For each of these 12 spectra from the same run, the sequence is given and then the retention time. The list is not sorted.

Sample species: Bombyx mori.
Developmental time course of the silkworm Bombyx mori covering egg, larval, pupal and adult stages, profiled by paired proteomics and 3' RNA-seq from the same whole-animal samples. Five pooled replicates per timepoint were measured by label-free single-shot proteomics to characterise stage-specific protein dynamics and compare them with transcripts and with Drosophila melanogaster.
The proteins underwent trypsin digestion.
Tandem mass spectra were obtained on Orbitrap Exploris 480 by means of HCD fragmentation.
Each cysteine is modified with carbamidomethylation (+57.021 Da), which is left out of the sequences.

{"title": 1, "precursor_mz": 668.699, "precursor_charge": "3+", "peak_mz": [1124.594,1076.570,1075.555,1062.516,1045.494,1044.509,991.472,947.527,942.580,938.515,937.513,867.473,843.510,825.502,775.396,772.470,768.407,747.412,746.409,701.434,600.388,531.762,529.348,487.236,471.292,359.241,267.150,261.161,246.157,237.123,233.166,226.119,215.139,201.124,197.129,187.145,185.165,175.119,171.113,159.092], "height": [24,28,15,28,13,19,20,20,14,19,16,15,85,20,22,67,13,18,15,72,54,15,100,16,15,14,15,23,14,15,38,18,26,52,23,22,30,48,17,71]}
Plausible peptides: {"ITVNEFGTEAVAATAGILAR": "very strong, 99%"}
Identified fragments:
175.119,y1
246.157,y2
359.241,y3
529.348,y5
600.388,y6
701.434,y7
772.470,y8
843.510,y9
942.580,y10
215.139,b2
991.472,b9
1062.516,b10
825.502,y9-H2O
197.129,b2-H2O
1044.509,b10-H2O
1045.494,b10-NH3
187.145,a2
171.113,int(AV)
201.124,int(TV)
RT: 112.4 min

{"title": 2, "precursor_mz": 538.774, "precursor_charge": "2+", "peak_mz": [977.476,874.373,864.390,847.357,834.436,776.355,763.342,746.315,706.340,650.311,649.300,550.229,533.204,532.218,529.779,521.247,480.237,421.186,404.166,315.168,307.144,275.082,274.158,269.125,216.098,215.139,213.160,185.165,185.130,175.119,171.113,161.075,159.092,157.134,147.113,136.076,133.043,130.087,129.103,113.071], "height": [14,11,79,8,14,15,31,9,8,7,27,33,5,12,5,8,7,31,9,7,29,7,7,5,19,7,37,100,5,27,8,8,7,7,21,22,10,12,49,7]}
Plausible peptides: {"VLTNVENCK": "very strong, 99%"}
Identified fragments:
147.113,y1
307.144,y2
421.186,y3
550.229,y4
649.300,y5
763.342,y6
864.390,y7
977.476,y8
213.160,b2
129.103,y1-H2O
130.087,y1-NH3
532.218,y4-H2O
533.204,y4-NH3
746.315,y6-NH3
847.357,y7-NH3
480.237,y8-H2O^2
185.165,a2
215.139,int(LT)
216.098,int(TN)
275.082,int(NC)
315.168,int(TNV)
133.043,Imm-C(cam)
RT: 35.3 min

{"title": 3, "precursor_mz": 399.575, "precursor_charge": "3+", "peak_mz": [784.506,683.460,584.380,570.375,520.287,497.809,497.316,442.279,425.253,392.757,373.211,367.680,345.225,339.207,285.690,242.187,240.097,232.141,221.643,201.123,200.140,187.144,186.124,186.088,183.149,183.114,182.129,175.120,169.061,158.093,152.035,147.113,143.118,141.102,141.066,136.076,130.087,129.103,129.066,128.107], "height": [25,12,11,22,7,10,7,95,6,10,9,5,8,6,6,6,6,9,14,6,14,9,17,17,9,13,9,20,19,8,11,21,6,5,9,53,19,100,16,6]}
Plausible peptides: {"GQQVTLKPIGR": "very strong, 99%"}
Identified fragments:
175.120,y1
232.141,y2
345.225,y3
442.279,y4
221.643,y4^2
570.375,y5
285.690,y5^2
683.460,y6
784.506,y7
392.757,y7^2
186.088,b2
425.253,y4-NH3
497.316,y9-H2O^2
497.809,y9-NH3^2
169.061,b2-NH3
158.093,a2
183.114,int(VT-H2O)
201.123,int(VT)
242.187,int(LK)
RT: 45.6 min

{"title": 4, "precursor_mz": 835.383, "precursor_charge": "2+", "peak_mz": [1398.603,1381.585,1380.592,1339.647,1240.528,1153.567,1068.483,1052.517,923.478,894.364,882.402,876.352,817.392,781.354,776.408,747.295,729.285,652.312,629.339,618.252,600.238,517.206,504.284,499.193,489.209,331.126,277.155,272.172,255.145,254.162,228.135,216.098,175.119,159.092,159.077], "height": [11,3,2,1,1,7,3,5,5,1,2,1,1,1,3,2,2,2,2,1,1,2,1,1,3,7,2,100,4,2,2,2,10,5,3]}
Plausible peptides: {"TGGDWTEFFNKDPR": "very strong, 99%"}
Identified fragments:
175.119,y1
272.172,y2
629.339,y5
776.408,y6
923.478,y7
1052.517,y8
1153.567,y9
1339.647,y10
159.077,b2
216.098,b3
331.126,b4
517.206,b5
618.252,b6
747.295,b7
894.364,b8
1398.603,b12
254.162,y2-H2O
255.145,y2-NH3
499.193,b5-H2O
600.238,b6-H2O
729.285,b7-H2O
876.352,b8-H2O
1380.592,b12-H2O
1381.585,b12-NH3
489.209,a5
159.092,Imm-W
RT: 84.3 min

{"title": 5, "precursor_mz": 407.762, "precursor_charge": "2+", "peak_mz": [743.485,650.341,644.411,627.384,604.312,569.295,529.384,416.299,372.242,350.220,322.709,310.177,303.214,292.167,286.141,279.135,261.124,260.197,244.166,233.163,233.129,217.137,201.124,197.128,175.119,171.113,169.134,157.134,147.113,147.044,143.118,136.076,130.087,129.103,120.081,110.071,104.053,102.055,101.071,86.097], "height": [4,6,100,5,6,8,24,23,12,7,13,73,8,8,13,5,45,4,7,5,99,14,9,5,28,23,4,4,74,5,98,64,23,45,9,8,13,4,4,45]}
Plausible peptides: {"AVDIIKR": "strong, 90%", "AVVERIK": "very weak, 10%"}
Identified fragments for the first candidate:
175.119,y1
303.214,y2
416.299,y3
529.384,y4
644.411,y5
322.709,y5^2
743.485,y6
372.242,y6^2
171.113,b2
286.141,b3
627.384,y5-NH3
143.118,a2
86.097,Imm-L/I
RT: 36.5 min

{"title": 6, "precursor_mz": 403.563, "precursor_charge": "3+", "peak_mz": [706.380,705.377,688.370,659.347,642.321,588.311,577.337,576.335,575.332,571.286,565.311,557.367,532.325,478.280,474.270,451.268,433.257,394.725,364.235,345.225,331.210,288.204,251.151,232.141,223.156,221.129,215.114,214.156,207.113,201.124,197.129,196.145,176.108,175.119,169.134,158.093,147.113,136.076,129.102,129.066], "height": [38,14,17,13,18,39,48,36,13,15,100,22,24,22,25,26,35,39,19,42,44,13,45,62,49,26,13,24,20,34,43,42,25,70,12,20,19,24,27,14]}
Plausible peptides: {"HIISVANEIGR": "very strong, 99%"}
Identified fragments:
175.119,y1
232.141,y2
345.225,y3
474.270,y4
588.311,y5
659.347,y6
251.151,b2
364.235,b3
451.268,b4
158.093,y1-NH3
215.114,y2-NH3
571.286,y5-NH3
642.321,y6-NH3
433.257,b4-H2O
532.325,b5-H2O
223.156,a2
201.124,int(IS)
RT: 56.0 min

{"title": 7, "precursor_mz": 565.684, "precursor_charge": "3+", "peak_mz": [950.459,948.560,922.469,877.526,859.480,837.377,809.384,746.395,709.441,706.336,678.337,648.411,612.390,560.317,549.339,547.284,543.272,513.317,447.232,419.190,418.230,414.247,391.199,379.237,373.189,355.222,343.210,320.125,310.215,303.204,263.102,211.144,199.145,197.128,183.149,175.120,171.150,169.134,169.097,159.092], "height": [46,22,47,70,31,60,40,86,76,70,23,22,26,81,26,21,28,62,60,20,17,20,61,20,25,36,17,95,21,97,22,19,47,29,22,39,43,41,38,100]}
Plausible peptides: {"VVAPAPIVAPAPVVAPAR": "very strong, 99%"}
Identified fragments:
175.120,y1
343.210,y3
414.247,y4
513.317,y5
612.390,y6
709.441,y7
355.222,y7^2
877.526,y9
948.560,y10
199.145,b2
648.411,b7
171.150,a2
310.215,int(PIV)
379.237,int(PAPI)
549.339,int(PAPIVA)
Probably co-isolated: RPMSAYMLWLNSAR/3 at m/z 565.95, with y4 447.232, b5 543.272, y5 560.317, b6 706.336, y6 746.395, b7 837.377, y7 859.480, b8 950.459
RT: 92.9 min

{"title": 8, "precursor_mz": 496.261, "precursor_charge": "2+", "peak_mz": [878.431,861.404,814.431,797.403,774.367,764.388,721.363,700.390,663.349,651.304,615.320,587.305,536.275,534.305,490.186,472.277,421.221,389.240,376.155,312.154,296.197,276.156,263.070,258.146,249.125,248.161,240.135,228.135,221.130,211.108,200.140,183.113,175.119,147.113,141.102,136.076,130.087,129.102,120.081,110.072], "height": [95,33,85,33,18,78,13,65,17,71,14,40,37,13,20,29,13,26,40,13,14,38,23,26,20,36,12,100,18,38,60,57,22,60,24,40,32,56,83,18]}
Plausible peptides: {"INIDM[Oxidation]IEK": "very strong, 99%"}
Identified fragments:
147.113,y1
276.156,y2
389.240,y3
536.275,y4
651.304,y5
764.388,y6
878.431,y7
228.135,b2
129.102,y1-H2O
130.087,y1-NH3
258.146,y2-H2O
472.277,y4-CH4SO
587.305,y5-CH4SO
700.390,y6-CH4SO
814.431,y7-CH4SO
861.404,y7-NH3
211.108,b2-NH3
200.140,a2
263.070,int(DM[Oxidation])
376.155,int(IDM[Oxidation])
RT: 58.6 min

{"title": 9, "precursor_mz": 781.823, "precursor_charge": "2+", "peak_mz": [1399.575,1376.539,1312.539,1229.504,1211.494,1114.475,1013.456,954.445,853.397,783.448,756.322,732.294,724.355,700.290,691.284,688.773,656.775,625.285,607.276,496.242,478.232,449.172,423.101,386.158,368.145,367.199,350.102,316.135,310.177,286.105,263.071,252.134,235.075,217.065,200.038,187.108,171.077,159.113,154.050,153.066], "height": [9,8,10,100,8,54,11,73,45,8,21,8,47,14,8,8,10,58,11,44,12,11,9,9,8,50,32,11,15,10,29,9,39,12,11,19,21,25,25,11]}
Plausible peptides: {"VSM[Oxidation]DCTEVEEGYK": "very strong, 99%"}
Identified fragments:
310.177,y2
367.199,y3
496.242,y4
625.285,y5
724.355,y6
853.397,y7
954.445,y8
1114.475,y9
1229.504,y10
1376.539,y11
688.773,y11^2
732.294,y12^2
187.108,b2
449.172,b4
478.232,y4-H2O
607.276,y5-H2O
1211.494,y10-H2O
1312.539,y11-CH4SO
656.775,y11-CH4SO^2
1399.575,y12-CH4SO
700.290,y12-CH4SO^2
316.135,b3-H2O
159.113,a2
217.065,int(SM[Oxidation]-H2O)
235.075,int(SM[Oxidation])
263.071,int(M[Oxidation]D)
350.102,int(SM[Oxidation]D)
423.101,int(M[Oxidation]DC)
RT: 40.3 min

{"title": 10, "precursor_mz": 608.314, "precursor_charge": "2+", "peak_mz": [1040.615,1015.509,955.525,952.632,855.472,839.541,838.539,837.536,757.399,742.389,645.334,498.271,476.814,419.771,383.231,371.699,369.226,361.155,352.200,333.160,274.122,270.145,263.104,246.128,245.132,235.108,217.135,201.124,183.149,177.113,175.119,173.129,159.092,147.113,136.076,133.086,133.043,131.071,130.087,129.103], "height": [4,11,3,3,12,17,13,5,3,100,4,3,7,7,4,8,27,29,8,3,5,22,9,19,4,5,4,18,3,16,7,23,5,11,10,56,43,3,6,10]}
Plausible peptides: {"SLCIPFEPPR": "very strong, 99%"}
Identified fragments:
175.119,y1
369.226,y3
498.271,y4
645.334,y5
742.389,y6
371.699,y6^2
855.472,y7
1015.509,y8
201.124,b2
361.155,b3
352.200,y3-NH3
173.129,a2
333.160,a3
246.128,int(LC-CO)
274.122,int(LC)
133.043,Imm-C(cam)
RT: 93.3 min

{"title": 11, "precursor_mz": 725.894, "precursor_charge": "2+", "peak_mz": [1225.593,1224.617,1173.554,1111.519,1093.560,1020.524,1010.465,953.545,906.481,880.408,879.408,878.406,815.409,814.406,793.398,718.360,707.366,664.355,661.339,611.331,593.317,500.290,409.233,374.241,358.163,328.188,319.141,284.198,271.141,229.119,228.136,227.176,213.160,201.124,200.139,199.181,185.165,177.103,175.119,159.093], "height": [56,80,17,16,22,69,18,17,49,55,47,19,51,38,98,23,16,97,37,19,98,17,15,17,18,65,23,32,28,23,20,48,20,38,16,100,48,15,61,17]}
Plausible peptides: {"LLGFNLEAPSPHR": "very strong, 99%"}
Identified fragments:
175.119,y1
409.233,y3
593.317,y5
664.355,y6
793.398,y7
906.481,y8
1020.524,y9
1224.617,y11
227.176,b2
284.198,b3
199.181,a2
200.139,int(NL-CO)
228.136,int(NL)
319.141,int(GFN)
RT: 87.0 min

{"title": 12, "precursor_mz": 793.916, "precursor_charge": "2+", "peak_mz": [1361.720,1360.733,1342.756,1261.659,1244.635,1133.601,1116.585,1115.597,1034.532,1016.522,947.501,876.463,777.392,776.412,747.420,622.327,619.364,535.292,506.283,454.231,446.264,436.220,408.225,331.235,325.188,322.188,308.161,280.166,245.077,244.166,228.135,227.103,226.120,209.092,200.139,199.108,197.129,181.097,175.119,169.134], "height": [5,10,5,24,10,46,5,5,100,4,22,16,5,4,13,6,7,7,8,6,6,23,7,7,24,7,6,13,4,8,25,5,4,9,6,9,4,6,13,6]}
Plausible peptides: {"EPVQVSAEQLSLMR": "very strong, 99%"}
Identified fragments:
175.119,y1
619.364,y5
747.420,y6
876.463,y7
947.501,y8
1034.532,y9
1133.601,y10
1261.659,y11
1360.733,y12
227.103,b2
454.231,b4
1016.522,y9-H2O
1115.597,y10-H2O
1116.585,y10-NH3
1244.635,y11-NH3
209.092,b2-H2O
308.161,b3-H2O
436.220,b4-H2O
535.292,b5-H2O
622.327,b6-H2O
199.108,a2
169.134,int(PV-CO)
197.129,int(PV)
200.139,int(VQ-CO)
228.135,int(VQ)
325.188,int(PVQ)
RT: 85.2 min